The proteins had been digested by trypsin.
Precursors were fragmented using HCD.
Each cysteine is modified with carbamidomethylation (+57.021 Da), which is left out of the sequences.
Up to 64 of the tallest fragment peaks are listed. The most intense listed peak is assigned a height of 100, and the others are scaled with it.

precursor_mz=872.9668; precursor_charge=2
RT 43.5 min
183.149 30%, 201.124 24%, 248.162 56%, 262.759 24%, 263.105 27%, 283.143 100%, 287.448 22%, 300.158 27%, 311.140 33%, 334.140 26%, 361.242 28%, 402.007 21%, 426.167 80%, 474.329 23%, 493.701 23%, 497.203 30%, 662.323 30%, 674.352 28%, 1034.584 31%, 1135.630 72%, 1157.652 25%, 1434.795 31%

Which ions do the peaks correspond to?
y2+: 248.162
y3+: 361.242
y4+: 474.329
y9+: 1034.584
y10+: 1135.630
y13+: 1434.795
b2+: 311.140
b3+: 426.167
b4+: 497.203
a2+: 283.143
internal-FD: 263.105
internal-DAL: 300.158
internal-FDA: 334.140

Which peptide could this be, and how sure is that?
YFDALTNADFLLITK
Probability correct: 0.99

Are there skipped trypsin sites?
None present.

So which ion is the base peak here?
m/z 283.143: a2+, the first 2 residues (YF), charge 1+, minus CO.

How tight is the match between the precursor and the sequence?
The m/z should be 872.9614 in theory, so the error is +6.1 ppm.

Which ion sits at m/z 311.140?
Assignment for m/z 311.140: b2+, i.e. the first 2 residues (YF), charge 1+.